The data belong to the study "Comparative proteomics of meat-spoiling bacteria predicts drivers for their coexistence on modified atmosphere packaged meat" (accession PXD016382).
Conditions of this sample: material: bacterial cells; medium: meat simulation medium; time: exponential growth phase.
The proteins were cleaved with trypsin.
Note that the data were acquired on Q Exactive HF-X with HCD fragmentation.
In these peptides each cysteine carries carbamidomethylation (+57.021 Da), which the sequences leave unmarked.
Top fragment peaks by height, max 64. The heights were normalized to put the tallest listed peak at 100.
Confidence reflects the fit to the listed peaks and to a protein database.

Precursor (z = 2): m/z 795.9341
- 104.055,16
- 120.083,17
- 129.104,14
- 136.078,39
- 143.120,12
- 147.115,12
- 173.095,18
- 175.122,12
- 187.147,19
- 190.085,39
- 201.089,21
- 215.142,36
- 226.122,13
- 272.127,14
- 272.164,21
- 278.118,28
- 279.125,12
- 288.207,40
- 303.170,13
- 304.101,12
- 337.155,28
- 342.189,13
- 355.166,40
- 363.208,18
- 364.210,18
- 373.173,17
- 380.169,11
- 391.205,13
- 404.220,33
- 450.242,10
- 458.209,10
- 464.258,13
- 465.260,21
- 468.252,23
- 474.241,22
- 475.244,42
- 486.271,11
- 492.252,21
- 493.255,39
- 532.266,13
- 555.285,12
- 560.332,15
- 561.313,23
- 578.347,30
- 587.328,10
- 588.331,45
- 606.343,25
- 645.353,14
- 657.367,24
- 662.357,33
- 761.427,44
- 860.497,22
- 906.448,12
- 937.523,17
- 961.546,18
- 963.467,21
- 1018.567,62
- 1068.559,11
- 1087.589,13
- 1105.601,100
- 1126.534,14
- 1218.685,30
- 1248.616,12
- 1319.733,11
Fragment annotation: y(1) +R (175.122); y(2) +L (288.207); y(5) +ASD (561.313); y(6) +T (662.357); y(7) +V (761.427); y(8) +V (860.497); y(9) +T (961.546); y(10) +G (1018.567); y(11) +S (1105.601); y(12) +L (1218.685); y(13) +T (1319.733); b(2) +EA (201.089); b(3) +A (272.127); b(4) +T (373.173); y(11)-18 (1087.589); b(4)-18 (355.166); b(5)-18 (468.252); b(6)-18 (555.285); a(2) (173.095); internal-VTA (272.164)
Proposed sequence: EAATLSGTVVTASDLR [secure, 99%]
Monoisotopic mass: 1589.8261 Da | Explained intensity: 40% | Cleavages seen: 12 of 15 | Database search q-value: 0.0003 | Protein match: UDP-N-acetylglucosamine 1-carboxyvinyltransferase (murAB, A0A1D2LBL5) | Location: 359-374 | Precursor neutral mass: 1589.854 Da
Further peaks fit a co-eluting peptide: DGMYYGPGIYDDAR, charge 2, m/z 796.85; its peaks: b(3) (304.101); y(8) (906.448); y(9) (963.467); y(10) (1126.534)